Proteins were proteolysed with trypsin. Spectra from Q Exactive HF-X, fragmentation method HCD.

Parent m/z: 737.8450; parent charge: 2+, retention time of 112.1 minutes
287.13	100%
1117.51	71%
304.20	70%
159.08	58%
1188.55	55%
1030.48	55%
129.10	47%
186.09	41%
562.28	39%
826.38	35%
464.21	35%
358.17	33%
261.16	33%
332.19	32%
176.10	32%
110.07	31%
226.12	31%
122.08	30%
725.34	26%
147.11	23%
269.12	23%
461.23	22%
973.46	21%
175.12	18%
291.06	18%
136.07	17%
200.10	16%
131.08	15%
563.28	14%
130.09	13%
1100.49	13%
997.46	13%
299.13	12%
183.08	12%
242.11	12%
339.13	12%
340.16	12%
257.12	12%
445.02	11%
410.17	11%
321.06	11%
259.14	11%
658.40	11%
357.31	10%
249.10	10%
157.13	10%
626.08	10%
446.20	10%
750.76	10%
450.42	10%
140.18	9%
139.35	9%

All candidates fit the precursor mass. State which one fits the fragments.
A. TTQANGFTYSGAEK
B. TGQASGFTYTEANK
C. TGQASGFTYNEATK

Answer: B, TGQASGFTYTEANK.

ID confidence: very strong, 99%
Fragment matches:
ion	m/z
b3	287.13
y10	1117.51
b2	159.08
y11	1188.55
y9	1030.48
y1-H2O	129.10
int. GQ	186.09
y5	562.28
y7	826.38
b4	358.17
y2	261.16
y3	332.19
y6	725.34
y1	147.11
b3-H2O	269.12
y4	461.23
y8	973.46
immonium Y	136.07
int. QA	200.10
a2	131.08
y1-NH3	130.09
y10-NH3	1100.49
b4-H2O	340.16
int. GQA	257.12
a3	259.14